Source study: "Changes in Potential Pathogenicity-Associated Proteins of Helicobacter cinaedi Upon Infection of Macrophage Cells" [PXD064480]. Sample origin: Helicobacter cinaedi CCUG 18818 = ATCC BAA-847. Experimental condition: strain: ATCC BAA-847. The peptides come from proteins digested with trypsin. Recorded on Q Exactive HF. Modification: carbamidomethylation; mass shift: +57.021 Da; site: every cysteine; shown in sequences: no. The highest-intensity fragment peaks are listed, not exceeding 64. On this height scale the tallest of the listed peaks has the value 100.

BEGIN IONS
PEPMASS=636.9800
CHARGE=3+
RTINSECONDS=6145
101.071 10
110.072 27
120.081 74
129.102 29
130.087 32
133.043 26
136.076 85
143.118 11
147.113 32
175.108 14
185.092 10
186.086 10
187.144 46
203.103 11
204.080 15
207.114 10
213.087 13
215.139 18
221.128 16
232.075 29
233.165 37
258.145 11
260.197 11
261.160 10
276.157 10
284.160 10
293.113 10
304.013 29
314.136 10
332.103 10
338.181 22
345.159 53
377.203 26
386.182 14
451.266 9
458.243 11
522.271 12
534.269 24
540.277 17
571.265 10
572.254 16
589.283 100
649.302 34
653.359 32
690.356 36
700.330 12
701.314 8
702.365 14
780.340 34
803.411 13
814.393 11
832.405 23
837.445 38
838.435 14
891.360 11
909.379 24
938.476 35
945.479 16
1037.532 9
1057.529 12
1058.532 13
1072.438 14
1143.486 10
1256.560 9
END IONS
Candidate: TTLSHIIAYEMDCNIK
Assignment confidence: 99%
Mods: only the fixed ones
Chemical formula: C82H133N21O27S2
Calculated monoisotopic mass: 1907.9121 Da
Share of listed intensity explained: 39%
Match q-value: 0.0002
Protein's organism: Helicobacter cinaedi
Peak identities: {"110.072": "immonium H", "129.102": "y1-H2O", "130.087": "y1-NH3", "133.043": "immonium C(cam)", "136.076": "immonium Y", "147.113": "y1", "175.108": "a2", "185.092": "b2-H2O", "203.103": "b2", "260.197": "y2", "338.181": "int LSH", "451.266": "int LSHI", "522.271": "b5-H2O", "534.269": "y4", "540.277": "b5", "572.254": "y9++", "649.302": "y5", "653.359": "b6", "780.340": "y6", "891.360": "y7-H2O", "909.379": "y7", "1072.438": "y8", "1143.486": "y9", "1256.560": "y10"}